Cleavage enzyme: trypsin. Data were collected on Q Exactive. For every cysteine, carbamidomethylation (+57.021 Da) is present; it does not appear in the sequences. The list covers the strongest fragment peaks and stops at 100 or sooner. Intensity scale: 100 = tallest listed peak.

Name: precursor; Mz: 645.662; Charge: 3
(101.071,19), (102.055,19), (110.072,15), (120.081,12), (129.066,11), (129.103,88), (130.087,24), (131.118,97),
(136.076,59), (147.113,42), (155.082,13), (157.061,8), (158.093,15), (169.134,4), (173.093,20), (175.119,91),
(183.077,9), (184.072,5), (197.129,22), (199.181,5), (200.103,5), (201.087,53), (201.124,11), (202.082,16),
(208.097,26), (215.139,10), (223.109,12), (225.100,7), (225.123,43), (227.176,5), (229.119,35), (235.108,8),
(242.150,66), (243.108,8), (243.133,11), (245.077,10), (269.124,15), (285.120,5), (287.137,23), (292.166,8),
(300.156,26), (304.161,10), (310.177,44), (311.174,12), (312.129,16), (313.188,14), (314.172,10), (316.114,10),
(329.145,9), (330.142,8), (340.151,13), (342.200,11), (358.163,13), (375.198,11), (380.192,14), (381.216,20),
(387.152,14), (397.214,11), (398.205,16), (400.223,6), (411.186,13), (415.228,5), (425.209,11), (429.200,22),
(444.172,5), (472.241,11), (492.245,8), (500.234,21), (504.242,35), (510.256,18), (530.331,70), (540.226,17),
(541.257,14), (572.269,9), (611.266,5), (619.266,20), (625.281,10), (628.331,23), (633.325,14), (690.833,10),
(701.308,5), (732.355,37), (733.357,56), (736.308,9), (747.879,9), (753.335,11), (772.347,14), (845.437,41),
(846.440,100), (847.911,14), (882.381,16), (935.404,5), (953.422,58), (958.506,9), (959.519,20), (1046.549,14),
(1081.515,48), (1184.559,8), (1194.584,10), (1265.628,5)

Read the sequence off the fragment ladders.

The precursor is at m/z 645.662, its charge is 3+, and its neutral mass is 1933.964 Da.

y ladder, read from the C-terminal end, beginning with water plus a proton (19.018):
y1 147.113: +128.095 = K
y2 310.177: +163.064 = Y
y3 381.216: +71.039 = A
y4 510.256: +129.040 = E
y5 625.281: +115.025 = D
y6 753.335: +128.054 = Q
y7 882.381: +129.046 = E
y8 953.422: +71.041 = A
y9 1081.515: +128.093 = K
y10 1194.584: +113.069 = L/I
y11 1265.628: +71.044 = A
What remains between the final y ion and the whole peptide (MH+)? 669.34 = a stretch that the mass alone does not identify

Here is the b series, read from the N-terminus and starting from a proton (1.007):
b2 242.150: +241.143 = maybe L/I + Q; order not shown
b3 313.188: +71.038 = A

Between the cleavages of b 313.188 and y 1265.628, by the precursor mass: 357.16 = a stretch that the mass alone does not identify

Together the steps give [241.143 Da]A[357.16 Da]ALKAEQDEAYK, with each open stretch written as its mass. L = Leu or Ile.

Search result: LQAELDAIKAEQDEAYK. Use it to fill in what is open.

241.143 Da is LQ, whose residues add up to 241.143.
357.16 Da is ELD, whose residues add up to 357.154.
Total: 1933.963 Da calculated, 1933.964 Da from the precursor.

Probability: 0.99
Matched peaks:
101.071 → immonium Q
102.055 → immonium E
129.103 → y1-H2O
130.087 → y1-NH3
136.076 → immonium Y
147.113 → y1
225.123 → b2-NH3
242.150 → b2
292.166 → y2-H2O
300.156 → LDA internal
310.177 → y2
313.188 → b3
314.172 → AEL internal
316.114 → DEA internal
329.145 → QAE internal
340.151 → ELD-H2O internal
358.163 → ELD internal
381.216 → y3
425.209 → b4-NH3
429.200 → AELD internal
444.172 → AEQD internal
492.245 → y4-H2O
510.256 → y4
541.257 → y9^2+
625.281 → y5
633.325 → y11^2+
690.833 → y12^2+
736.308 → y6-NH3
753.335 → y6
882.381 → y7
935.404 → y8-H2O
953.422 → y8
1081.515 → y9
1194.584 → y10
1265.628 → y11